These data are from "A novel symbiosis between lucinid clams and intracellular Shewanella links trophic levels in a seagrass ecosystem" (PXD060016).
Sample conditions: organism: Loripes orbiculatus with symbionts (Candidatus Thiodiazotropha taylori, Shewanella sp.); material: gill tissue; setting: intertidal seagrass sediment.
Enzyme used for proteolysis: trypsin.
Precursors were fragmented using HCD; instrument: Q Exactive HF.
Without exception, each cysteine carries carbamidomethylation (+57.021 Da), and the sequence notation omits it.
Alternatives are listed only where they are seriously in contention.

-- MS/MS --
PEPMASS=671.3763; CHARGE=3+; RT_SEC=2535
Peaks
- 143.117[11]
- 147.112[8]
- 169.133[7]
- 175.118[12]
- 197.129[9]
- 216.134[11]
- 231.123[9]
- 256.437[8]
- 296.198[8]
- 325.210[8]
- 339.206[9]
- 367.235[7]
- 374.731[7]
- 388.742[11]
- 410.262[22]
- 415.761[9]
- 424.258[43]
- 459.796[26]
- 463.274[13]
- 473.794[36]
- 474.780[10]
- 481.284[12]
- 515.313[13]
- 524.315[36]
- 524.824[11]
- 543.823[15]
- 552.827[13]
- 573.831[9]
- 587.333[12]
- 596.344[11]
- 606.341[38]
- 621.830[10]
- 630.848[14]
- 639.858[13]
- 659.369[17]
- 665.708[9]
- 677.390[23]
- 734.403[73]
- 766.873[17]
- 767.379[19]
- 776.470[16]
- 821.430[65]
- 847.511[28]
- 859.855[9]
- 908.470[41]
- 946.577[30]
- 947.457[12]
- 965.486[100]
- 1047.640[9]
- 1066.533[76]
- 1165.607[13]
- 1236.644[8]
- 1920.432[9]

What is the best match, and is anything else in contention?
SKKHPVVAVTGSSGAGTTTVK, very high, 99%

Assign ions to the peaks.
ion	m/z
y1	147.112
internal PV-CO	169.133
internal PV	197.129
b2	216.134
internal PVV	296.198
b6 2+	339.206
internal PVVA	367.235
b7 2+	388.742
b8 2+	424.258
b4-H2O	463.274
b9 2+	473.794
b4	481.284
b10-H2O 2+	515.313
b10 2+	524.315
b11-H2O 2+	543.823
b11 2+	552.827
b12-H2O 2+	587.333
b12 2+	596.344
y6	606.341
b13-H2O 2+	630.848
b13 2+	639.858
y7-H2O	659.369
precursor-NH3 3+	665.708
y7	677.390
y8	734.403
b7	776.470
y9	821.430
b8	847.511
y10	908.470
b9	946.577
y11	965.486
b10	1047.640
y12	1066.533
y13	1165.607
y14	1236.644

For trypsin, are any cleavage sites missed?
2: after K2 and K3.

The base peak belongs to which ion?
The signal at m/z 965.486 is annotated y11: the last 11 residues (GSSGAGTTTVK), charge 1+.

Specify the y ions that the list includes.
y1, y6, y7, y8, y9, y10, y11, y12, y13 and y14.